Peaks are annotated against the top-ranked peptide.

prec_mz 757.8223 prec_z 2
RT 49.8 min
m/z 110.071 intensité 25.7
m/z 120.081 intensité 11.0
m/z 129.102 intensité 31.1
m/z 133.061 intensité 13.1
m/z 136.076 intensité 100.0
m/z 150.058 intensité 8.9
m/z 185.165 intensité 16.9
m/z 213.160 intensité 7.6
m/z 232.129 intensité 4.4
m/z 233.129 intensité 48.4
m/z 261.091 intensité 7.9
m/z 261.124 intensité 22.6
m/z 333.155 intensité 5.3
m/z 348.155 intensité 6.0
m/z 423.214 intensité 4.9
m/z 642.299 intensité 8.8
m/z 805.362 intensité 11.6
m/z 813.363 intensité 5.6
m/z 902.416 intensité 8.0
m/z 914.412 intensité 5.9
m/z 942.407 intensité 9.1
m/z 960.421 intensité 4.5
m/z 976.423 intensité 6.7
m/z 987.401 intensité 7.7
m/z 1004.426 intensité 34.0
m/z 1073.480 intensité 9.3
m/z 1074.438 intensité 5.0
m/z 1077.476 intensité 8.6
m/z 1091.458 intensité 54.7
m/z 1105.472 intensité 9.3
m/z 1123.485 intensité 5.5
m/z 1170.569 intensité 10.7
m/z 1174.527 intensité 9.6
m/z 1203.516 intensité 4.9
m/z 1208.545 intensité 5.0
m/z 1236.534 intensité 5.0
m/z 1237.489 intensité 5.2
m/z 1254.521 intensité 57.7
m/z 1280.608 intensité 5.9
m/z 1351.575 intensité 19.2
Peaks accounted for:
y(1)	150.058
y(8)	1004.426
y(9)	1091.458
y(10)	1254.521
y(11)	1351.575
b(2)	261.124
b(10)	1236.534
y(2)-H2O	261.091
y(8)-NH3	987.401
y(9)-NH3	1074.438
y(10)-NH3	1237.489
b(9)-NH3	1105.472
a(2)	233.129
a(10)	1208.545
PYS internal	348.155
imm. Y	136.076
Possible identities: {"YPYSPRWDGNEM": "secure, 99%"}
Modifications: none | Formula: C68H91N17O21S | Mass error: +0.3 ppm | Cleavages seen: 6 of 11 | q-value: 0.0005 | Protein match: BRISC and BRCA1-A complex member 2 (BABAM2, Q9NXR7) | Location: 347-358 | Protein's organism: Homo sapiens | Residues the ladder does not order: P5-N10

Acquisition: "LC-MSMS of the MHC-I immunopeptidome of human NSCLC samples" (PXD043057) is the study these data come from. Taxon: Homo sapiens. Sample details: material: lung tumor tissue; clinical group: non-small cell lung carcinoma; extract: MHC class I immunoprecipitation (W6/32), eluted peptides. No protease digestion was performed before the peptides were measured. Acquisition instrument: orbitrap.